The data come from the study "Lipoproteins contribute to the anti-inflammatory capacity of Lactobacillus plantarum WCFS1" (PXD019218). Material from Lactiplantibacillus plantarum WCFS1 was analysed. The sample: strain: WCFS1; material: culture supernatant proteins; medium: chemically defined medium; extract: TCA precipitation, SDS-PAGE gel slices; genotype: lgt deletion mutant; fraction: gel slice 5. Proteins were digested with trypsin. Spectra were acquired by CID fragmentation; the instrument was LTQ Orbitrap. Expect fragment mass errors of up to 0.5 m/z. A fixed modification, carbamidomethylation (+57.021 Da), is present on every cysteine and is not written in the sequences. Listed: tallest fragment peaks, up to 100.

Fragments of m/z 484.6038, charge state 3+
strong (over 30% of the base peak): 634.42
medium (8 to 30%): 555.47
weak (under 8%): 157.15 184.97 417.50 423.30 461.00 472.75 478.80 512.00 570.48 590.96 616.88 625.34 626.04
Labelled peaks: 634.42 y_12(2+), 555.47 y_10(2+), 590.96 y_11(2+), 512.00 y_9(2+), 625.34 y_12-18(2+), 423.30 y_12(3+), 157.15 a_2, 184.97 b_2, 478.80 parent-18(3+)
Rank 1: AISASGTKGNYRVK - 90%
Share of listed intensity explained: 91%
Bond coverage: 4 of 13
From protein: Extracellular protein (lp_2809, F9URS2)
Protein positions: 60-73